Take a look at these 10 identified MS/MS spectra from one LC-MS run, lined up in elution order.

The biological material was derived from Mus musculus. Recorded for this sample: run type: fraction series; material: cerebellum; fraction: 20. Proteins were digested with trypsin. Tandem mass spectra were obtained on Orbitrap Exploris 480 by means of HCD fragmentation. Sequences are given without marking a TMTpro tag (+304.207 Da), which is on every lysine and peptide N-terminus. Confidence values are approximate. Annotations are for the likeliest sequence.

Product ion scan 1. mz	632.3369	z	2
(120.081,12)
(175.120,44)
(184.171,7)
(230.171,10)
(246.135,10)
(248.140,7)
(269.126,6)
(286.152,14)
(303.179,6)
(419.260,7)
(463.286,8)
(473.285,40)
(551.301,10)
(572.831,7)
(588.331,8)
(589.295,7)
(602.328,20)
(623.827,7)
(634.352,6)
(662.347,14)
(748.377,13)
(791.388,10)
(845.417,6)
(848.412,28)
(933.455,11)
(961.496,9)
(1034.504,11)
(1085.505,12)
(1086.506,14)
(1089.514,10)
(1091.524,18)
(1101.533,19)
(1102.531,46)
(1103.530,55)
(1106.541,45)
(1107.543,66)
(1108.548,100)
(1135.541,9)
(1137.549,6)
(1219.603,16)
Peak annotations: 175.12 (y1); 303.18 (y2); 473.29 (y4); 602.33 (y5); 845.42 (y7); 419.26 (b1); 662.35 (b3); 791.39 (b4); 848.41 (b5); 961.50 (b6); 286.15 (y2-NH3); 634.35 (a3); 623.83 (p-NH3++)
First choice: NNEEGIQR (prob. 0.99)

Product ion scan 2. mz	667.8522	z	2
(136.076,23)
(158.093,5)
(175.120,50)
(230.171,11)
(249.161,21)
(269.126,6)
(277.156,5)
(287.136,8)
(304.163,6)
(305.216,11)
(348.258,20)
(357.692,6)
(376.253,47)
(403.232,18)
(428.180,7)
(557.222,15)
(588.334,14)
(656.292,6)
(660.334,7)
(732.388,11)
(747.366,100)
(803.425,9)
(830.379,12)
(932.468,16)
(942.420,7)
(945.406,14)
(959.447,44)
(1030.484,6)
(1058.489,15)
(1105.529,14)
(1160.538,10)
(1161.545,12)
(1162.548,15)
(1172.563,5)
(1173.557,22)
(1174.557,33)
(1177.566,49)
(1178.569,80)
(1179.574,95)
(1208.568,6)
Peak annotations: 175.12 (y1); 304.16 (y2); 403.23 (y3); 660.33 (y6); 747.37 (y7); 959.45 (y9); 376.25 (b1); 588.33 (b3); 732.39 (b5); 803.43 (b6); 932.47 (b7); 158.09 (y1-NH3); 287.14 (y2-NH3); 942.42 (y9-NH3); 348.26 (a1); 428.18 (internal-PDSGA); 557.22 (internal-PDSGAE); 305.22 (cleaved tag)
First choice: APDSGAEVER (prob. 0.99)

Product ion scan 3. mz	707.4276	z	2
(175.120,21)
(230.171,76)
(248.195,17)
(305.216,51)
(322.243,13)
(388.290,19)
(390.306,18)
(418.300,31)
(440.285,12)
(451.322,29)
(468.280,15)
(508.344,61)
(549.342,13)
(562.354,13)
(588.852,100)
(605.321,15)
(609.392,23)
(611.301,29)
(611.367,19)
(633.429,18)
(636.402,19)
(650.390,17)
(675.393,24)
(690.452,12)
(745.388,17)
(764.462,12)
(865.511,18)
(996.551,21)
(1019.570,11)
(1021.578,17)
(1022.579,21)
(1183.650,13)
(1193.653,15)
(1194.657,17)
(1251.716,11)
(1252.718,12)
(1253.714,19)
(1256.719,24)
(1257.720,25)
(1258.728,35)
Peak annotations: 451.32 (y1); 508.34 (y2); 636.40 (y3); 764.46 (y4); 865.51 (y5); 996.55 (y6); 418.30 (b1); 549.34 (b2); 650.39 (b3); 390.31 (a1); 305.22 (cleaved tag)
First choice: IMTQQGK (prob. 0.99)

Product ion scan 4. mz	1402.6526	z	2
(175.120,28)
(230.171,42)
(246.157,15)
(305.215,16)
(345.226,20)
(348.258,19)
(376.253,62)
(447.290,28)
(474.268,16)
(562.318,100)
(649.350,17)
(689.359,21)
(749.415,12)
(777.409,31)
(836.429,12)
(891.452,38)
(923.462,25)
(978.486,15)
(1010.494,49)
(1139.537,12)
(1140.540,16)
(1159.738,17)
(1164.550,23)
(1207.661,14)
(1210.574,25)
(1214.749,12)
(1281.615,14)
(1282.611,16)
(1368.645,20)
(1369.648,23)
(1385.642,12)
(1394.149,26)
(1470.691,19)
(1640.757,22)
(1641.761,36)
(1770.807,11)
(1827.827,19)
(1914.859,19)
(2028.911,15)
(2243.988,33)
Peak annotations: 175.12 (y1); 246.16 (y2); 345.23 (y3); 474.27 (y4); 689.36 (y6); 836.43 (y7); 923.46 (y8); 1010.49 (y9); 1139.54 (y10); 1210.57 (y11); 1281.62 (y12); 1368.65 (y13); 1640.76 (y16); 376.25 (b1); 447.29 (b2); 562.32 (b3); 649.35 (b4); 777.41 (b5); 891.45 (b6); 978.49 (b7); 1164.55 (b9); 348.26 (a1); 749.42 (a5); 1394.15 (p-NH3++); 305.22 (cleaved tag); 1140.54 (y10 isotope); 1282.61 (y12 isotope); 1369.65 (y13 isotope); 1641.76 (y16 isotope)
First choice: AADSQNSGEGNTSAAESSFSQEVAR (prob. 0.99)

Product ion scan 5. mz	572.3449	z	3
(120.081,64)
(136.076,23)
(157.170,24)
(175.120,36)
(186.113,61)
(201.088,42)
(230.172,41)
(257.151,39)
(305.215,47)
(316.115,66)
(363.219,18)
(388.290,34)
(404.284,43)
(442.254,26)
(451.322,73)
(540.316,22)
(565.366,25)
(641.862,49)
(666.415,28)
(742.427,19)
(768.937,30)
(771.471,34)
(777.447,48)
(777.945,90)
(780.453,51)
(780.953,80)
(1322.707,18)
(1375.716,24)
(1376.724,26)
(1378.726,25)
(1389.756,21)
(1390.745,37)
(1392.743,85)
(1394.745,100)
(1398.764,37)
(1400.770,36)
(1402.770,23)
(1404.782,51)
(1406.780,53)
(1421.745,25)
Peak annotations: 451.32 (y1); 565.37 (y2); 666.42 (y3); 780.45 (y4); 404.28 (b1); 771.47 (b4-NH3); 120.08 (immonium F); 305.22 (cleaved tag)
First choice: VIRDFNTNK (prob. 0.99)

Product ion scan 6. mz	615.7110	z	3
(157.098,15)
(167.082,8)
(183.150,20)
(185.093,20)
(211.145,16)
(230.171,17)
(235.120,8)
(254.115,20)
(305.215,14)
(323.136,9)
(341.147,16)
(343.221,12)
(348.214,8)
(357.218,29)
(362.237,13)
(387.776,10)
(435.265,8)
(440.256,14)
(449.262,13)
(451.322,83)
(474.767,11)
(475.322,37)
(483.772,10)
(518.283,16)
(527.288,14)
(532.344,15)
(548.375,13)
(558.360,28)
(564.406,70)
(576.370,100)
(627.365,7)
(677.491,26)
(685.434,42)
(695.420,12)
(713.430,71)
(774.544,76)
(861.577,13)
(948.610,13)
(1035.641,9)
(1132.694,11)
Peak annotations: 451.32 (y1); 564.41 (y2); 677.49 (y3); 774.54 (y4); 387.78 (y4++); 861.58 (y5); 948.61 (y6); 1035.64 (y7); 1132.69 (y8); 362.24 (b1); 475.32 (b2); 576.37 (b3); 713.43 (b4); 357.22 (b4++); 449.26 (b6++); 558.36 (b3-H2O); 695.42 (b4-H2O); 348.21 (b4-H2O++); 440.26 (b6-H2O++); 483.77 (b7-H2O++); 527.29 (b8-H2O++); 548.38 (a3); 685.43 (a4); 157.10 (internal-PS-CO); 167.08 (internal-PS-H2O); 183.15 (internal-PL-CO); 185.09 (internal-PS); 211.15 (internal-PL); 235.12 (internal-HP); 305.22 (cleaved tag)
First choice: GLTHPSSSPLLK (prob. 0.99)

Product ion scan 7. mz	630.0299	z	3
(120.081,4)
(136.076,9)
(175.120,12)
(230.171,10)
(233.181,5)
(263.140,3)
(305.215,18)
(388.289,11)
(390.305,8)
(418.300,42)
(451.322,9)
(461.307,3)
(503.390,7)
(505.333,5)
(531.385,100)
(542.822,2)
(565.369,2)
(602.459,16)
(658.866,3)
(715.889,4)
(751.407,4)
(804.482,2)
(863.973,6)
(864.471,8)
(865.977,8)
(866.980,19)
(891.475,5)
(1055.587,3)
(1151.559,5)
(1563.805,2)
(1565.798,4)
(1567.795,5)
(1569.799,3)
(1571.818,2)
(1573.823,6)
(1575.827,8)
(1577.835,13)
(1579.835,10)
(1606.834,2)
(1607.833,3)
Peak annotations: 175.12 (y1); 891.48 (y8); 1151.56 (y10); 542.82 (b4++); 658.87 (b6++); 715.89 (b7++); 751.41 (b8++); 305.22 (cleaved tag)
First choice: KMESMTNAVLR (prob. 0.90)

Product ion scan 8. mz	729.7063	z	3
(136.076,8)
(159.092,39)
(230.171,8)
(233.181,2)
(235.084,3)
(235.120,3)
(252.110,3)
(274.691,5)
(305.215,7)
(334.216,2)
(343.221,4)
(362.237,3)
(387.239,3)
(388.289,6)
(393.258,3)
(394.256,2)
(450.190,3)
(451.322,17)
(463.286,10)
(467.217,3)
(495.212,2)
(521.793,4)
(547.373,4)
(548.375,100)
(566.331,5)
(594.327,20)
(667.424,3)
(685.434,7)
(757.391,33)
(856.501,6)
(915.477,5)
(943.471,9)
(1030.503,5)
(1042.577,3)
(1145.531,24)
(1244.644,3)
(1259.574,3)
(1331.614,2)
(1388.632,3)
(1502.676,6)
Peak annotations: 451.32 (y1); 548.38 (y2); 274.69 (y2++); 685.43 (y3); 343.22 (y3++); 856.50 (y5); 1042.58 (y6); 521.79 (y6++); 1244.64 (y8); 362.24 (b1); 463.29 (b2); 594.33 (b3); 757.39 (b4); 943.47 (b5); 1030.50 (b6); 1145.53 (b7); 1331.61 (b8); 1388.63 (b9); 1502.68 (b10); 667.42 (y3-H2O); 566.33 (a3); 915.48 (a5); 235.12 (internal-HP); 252.11 (internal-NH); 495.21 (internal-WGNH); 136.08 (immonium Y); 159.09 (immonium W); 305.22 (cleaved tag)
First choice: GTMYWSDWGNHPK (prob. 0.99)

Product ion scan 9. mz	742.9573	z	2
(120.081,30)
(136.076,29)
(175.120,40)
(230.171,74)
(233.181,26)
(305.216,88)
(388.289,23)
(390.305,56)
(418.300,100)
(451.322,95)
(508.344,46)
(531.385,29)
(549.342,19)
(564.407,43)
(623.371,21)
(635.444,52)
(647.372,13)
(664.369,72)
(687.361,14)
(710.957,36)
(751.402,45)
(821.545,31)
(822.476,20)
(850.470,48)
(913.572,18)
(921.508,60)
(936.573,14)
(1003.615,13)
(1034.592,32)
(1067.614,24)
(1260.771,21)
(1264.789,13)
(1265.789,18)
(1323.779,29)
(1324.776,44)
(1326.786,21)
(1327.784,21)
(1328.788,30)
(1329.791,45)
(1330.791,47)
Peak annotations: 451.32 (y1); 564.41 (y2); 635.44 (y3); 821.55 (y5); 936.57 (y6); 1067.61 (y7); 418.30 (b1); 549.34 (b2); 664.37 (b3); 751.40 (b4); 850.47 (b5); 921.51 (b6); 1034.59 (b7); 390.31 (a1); 822.48 (a5); 305.22 (cleaved tag)
First choice: LMDSVALK (prob. 0.99)

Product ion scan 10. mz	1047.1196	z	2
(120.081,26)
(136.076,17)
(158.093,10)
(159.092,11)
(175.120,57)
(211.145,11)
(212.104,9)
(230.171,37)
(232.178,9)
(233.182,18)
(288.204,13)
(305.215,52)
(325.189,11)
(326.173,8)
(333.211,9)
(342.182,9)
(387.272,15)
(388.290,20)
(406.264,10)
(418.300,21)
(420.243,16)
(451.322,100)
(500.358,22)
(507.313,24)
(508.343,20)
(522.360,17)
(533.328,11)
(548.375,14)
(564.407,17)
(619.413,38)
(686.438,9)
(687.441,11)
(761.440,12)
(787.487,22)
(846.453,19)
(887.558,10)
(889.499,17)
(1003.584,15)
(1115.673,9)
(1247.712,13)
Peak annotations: 451.32 (y1); 522.36 (y2); 619.41 (y3); 420.24 (b1); 533.33 (b2); 761.44 (b4); 889.50 (b5); 1115.67 (b7); 326.17 (internal-LDP); 305.22 (cleaved tag)
First choice: DLLDQILMLDPAK (prob. 0.99)